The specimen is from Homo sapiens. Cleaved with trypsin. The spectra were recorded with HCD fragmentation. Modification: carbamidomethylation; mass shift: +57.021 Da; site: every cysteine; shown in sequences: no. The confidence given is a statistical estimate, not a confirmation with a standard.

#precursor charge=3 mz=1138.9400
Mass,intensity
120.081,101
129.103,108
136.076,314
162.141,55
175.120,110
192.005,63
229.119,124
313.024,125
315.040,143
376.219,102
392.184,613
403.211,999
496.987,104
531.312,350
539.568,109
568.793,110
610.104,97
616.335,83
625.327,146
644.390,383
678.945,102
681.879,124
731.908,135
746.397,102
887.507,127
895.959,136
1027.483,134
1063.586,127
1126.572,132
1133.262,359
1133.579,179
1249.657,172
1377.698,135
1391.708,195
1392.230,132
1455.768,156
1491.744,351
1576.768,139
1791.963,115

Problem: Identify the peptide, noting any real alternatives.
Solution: DLYIKNGQGFILVYSLVNQQSFQDIKPMR (0.99)

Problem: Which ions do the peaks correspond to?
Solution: {"y(1)": 175.120, "y(3)": 403.211, "y(4)": 531.312, "y(5)": 644.390, "y(11)": 1377.698, "y(12)": 1491.744, "y(15)^2": 895.959, "y(24)^2": 1391.708, "y(25)^2": 1455.768, "b(2)": 229.119, "b(3)": 392.184, "b(10)^2": 568.793, "b(11)": 1249.657, "b(11)^2": 625.327, "b(12)^2": 681.879, "b(5)-NH3": 616.335, "prec-NH3^3": 1133.262, "imm. F": 120.081, "imm. Y": 136.076}

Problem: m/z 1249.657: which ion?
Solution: It is b(11) at m/z 1249.657: the first 11 residues (DLYIKNGQGFI), charge 1+.